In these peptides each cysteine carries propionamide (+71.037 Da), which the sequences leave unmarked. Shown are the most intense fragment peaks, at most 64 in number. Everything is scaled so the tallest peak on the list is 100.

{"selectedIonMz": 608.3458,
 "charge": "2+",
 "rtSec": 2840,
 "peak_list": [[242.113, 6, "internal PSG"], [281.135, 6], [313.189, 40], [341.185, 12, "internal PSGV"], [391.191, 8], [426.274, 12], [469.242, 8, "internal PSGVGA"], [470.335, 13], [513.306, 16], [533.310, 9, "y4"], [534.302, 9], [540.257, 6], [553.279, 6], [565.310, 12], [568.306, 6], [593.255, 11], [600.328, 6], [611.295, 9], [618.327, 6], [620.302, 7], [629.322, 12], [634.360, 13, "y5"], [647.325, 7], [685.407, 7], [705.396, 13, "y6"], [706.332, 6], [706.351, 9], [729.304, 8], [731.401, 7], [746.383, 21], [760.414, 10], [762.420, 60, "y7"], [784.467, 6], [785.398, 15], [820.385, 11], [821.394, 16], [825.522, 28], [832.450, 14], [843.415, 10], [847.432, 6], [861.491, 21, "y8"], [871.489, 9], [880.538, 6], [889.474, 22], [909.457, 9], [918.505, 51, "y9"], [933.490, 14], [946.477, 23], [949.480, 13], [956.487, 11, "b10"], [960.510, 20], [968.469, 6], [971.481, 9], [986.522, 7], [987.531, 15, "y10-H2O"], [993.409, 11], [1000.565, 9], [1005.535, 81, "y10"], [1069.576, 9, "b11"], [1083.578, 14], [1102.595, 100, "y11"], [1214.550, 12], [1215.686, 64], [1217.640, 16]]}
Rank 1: LPSGVGATCVLK, very high
Modified residues: only the fixed ones | Chemical formula: C53H94N14O16S | Mass error: +6.4 ppm | Share of listed intensity explained: 39% | Backbone bonds with an ion: 10 of 11 | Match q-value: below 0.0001 | Stretches of unproven order: C9-V10

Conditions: The origin of the sample is Homo sapiens. Sample conditions: material: cerebral cortex; clinical group: Alzheimer disease; extract: sarkosyl-insoluble fraction. Digested with trypsin. The peptides were measured on timsTOF Pro.